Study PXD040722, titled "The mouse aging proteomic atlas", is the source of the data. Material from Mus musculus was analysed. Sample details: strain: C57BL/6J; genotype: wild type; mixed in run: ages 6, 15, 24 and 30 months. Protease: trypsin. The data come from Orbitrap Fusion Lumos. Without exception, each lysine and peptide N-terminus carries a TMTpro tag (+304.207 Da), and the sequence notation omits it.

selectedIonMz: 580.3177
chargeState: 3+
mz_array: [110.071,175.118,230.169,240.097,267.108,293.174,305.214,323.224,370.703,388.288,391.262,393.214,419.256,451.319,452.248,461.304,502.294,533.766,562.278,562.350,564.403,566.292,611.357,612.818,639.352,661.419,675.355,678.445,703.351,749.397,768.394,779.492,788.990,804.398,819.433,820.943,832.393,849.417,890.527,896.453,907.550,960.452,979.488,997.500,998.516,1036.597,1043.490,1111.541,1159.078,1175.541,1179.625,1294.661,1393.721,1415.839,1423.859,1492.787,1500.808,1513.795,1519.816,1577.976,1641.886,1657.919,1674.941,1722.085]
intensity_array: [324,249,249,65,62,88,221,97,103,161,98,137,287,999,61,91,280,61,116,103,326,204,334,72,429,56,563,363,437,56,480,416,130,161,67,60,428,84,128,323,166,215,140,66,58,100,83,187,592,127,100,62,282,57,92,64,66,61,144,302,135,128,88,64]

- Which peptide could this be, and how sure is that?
  NM(+15.99)HEQTNIK [0.99]

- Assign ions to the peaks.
  451.32 y1 | 675.36 a3 | 768.39 b4-CH4SO | 703.35 b3 | 639.35 b3-CH4SO | 832.39 b4 | 779.49 y4 | 678.45 y3 | 564.40 y2 | 110.07 imm. H | 896.45 b5-CH4SO | 419.26 b1 | 502.29 b2-CH4SO | 305.21 tag ion | 960.45 b5 | 566.29 b2 | 1111.54 b7-CH4SO | 907.55 y5 | 804.40 a4 | 890.53 y5-NH3 | 1175.54 b7 | 1036.60 y6 | 391.26 a1 | 1043.49 b6-H2O | 997.50 b6-CH4SO | 267.11 int. HE | 661.42 y3-NH3

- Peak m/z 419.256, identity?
  m/z 419.256 represents b1, namely the first residue (N), charge 1+.